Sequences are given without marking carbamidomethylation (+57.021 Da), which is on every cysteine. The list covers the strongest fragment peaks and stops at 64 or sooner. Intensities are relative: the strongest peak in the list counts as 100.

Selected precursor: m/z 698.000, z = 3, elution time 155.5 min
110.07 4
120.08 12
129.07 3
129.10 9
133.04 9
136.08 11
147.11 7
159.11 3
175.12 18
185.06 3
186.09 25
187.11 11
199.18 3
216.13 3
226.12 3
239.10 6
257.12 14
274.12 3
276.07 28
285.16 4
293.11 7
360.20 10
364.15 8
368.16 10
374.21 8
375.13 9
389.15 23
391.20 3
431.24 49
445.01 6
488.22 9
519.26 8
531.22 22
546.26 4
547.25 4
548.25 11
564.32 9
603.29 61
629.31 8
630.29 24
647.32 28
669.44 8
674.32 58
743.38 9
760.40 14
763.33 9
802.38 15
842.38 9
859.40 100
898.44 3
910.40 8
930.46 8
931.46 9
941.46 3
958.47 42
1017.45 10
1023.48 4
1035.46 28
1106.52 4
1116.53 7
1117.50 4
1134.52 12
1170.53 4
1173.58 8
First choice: QAGQYVLCDVVGQAGDAGQR
Est. probability: 0.99
PTMs: only the fixed ones | Formula: C86H138N28O31S | Monoisotopic mass: 2090.9804 Da | Share of listed intensity explained: 77% | Backbone bonds with an ion: 14 of 19 | Protein match: Ras-associating and dilute domain-containing protein (RADIL, Q96JH8) | Observed mass: 2090.978 Da | Residues whose order the peaks leave open: Q1-G3, Q4-Y5, C8-D9, G18-Q19
Marked peaks: {"175.12": "y1", "360.20": "y3", "431.24": "y4", "546.26": "y5", "603.29": "y6", "674.32": "y7", "802.38": "y8", "859.40": "y9", "958.47": "y10", "257.12": "b3", "548.25": "b5", "647.32": "b6", "760.40": "b7", "1035.46": "b9", "1134.52": "b10", "368.16": "b4-NH3", "531.22": "b5-NH3", "629.31": "b6-H2O", "630.29": "b6-NH3", "743.38": "b7-NH3", "1017.45": "b9-H2O", "1117.50": "b10-NH3", "129.07": "int. AG", "186.09": "int. GQ", "274.12": "int. LC", "276.07": "int. CD", "285.16": "int. VGQ", "375.13": "int. CDV", "389.15": "int. LCD", "391.20": "int. QYV", "488.22": "int. VLCD", "133.04": "Imm-C(cam)", "136.08": "Imm-Y"}

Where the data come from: The analysed material came from Homo sapiens. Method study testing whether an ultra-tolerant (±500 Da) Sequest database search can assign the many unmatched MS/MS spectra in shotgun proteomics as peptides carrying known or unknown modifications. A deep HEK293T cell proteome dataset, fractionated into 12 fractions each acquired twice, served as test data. Experimental condition: strain: HEK293T; material: cells; method: Q Exactive, data-dependent MS/MS. The peptides result from digestion with trypsin. Note that fragmentation was by HCD.